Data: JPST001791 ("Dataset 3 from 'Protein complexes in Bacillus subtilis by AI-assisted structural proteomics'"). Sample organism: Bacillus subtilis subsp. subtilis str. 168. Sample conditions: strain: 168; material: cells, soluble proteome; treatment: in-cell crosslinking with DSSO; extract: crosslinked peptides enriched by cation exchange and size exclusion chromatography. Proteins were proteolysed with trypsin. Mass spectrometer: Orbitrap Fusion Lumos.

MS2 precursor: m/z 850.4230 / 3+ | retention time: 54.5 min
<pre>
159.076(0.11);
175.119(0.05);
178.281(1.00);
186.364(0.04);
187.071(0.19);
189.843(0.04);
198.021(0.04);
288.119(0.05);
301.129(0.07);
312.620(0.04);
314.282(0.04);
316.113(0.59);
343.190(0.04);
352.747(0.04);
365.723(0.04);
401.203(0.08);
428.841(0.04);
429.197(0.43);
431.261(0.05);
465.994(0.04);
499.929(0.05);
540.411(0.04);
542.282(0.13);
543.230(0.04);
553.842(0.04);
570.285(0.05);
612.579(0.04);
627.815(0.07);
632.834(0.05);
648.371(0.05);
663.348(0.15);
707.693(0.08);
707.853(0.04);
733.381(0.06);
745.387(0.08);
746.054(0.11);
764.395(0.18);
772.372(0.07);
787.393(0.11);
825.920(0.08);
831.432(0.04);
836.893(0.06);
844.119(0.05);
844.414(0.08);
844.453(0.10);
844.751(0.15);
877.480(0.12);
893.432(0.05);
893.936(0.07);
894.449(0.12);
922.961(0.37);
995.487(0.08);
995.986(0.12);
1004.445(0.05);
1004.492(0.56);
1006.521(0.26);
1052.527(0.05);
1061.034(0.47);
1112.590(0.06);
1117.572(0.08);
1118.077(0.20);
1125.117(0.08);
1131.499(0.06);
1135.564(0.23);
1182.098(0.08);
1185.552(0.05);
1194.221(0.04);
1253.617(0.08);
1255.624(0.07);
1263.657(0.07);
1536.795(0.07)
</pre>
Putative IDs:
1. DAEIIYGHNATTKEELTVM[Oxidation]IER [confident, 99%]
Modifications: oxidation on M19 | Protein: Mannose-6-phosphate isomerase (SC09_Contig19orf00535, A0A0D1KTH5) | Protein positions: 123-144 | Species: Bacillus subtilis | Observed mass: 2548.247 Da | Order not fixed by the main ion series: D1-A2, V18-E21
Assignments:
| m/z | ion |
|---|---|
| 316.113 | b3 |
| 1004.492 | y17^2 |
| 1061.034 | y18^2 |
| 429.197 | b4 |
| 922.961 | y16^2 |
| 1006.521 | y8 |
| 1135.564 | y9 |
| 187.071 | b2 |
| 764.395 | y6 |
| 844.751 | precursor-NH3^3 |
| 663.348 | y5 |
| 542.282 | b5 |
| 894.449 | y15^2 |
| 877.480 | y7 |
| 995.986 | y17-NH3^2 |
| 159.076 | a2 |
| 995.487 | y17-H2O^2 |
| 844.414 | precursor-H2O^3 |
| 401.203 | a4 |
| 825.920 | y14^2 |
| 1182.098 | y20^2 |
| 1117.572 | y19^2 |
| 745.387 | y19^3 |
| 1263.657 | y10 |
| 772.372 | b14^2 |
| 1536.795 | y13 |
| 893.936 | b16^2 isotope |
| 836.893 | b15^2 |
| 733.381 | y12^2 |
| 893.432 | b16^2 |
| 1052.527 | y18-NH3^2 |
| 175.119 | y1 |
| 1185.552 | b11 |
| 288.119 | a3 |
| 707.853 | b13^2 |